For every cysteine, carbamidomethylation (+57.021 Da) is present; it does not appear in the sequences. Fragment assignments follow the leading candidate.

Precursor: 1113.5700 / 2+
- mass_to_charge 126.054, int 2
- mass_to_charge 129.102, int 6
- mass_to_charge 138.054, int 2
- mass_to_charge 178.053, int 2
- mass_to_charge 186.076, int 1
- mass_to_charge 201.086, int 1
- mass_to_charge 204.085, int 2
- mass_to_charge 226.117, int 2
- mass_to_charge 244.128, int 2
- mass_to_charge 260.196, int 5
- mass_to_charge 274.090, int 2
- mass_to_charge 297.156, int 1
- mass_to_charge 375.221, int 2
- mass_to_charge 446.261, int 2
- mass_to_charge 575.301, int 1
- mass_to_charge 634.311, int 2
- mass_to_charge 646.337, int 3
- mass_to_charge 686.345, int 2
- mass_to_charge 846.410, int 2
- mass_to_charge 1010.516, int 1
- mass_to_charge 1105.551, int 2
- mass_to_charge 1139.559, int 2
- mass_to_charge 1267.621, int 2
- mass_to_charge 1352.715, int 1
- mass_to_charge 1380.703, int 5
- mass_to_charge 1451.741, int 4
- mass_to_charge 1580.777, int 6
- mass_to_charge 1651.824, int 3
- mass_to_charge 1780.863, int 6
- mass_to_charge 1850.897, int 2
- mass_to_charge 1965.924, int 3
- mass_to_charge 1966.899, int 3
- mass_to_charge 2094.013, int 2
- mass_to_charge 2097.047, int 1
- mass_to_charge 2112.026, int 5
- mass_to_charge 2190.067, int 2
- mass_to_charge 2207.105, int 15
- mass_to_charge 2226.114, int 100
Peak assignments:
y2+ 260.196
y3+ 375.221
y4+ 446.261
y5+ 575.301
y6+ 646.337
y8+ 846.410
y19+ 2097.047
b6+ 686.345
b9+ 1010.516
b10+ 1139.559
b11+ 1267.621
b11++ 634.311
b12+ 1380.703
b13+ 1451.741
b14+ 1580.777
b15+ 1651.824
b16+ 1780.863
b18+ 1966.899
a12+ 1352.715
precursor+ 2226.114
Best candidate: ELSAERPLNEQIAEAEADKI
Reliability: secure, 99%
Calculated monoisotopic mass: 2225.1176 Da
Protein: Secretogranin-3 (Scg3, P47867)
Protein positions: 38-57
Stretches of unproven order: L2-R6, P7-N9, K19-I20

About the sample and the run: Species listed for the study: Homo sapiens and Mus musculus. No enzymatic digestion preceded the measurement of these peptides. The experiment used Q Exactive as its mass spectrometer.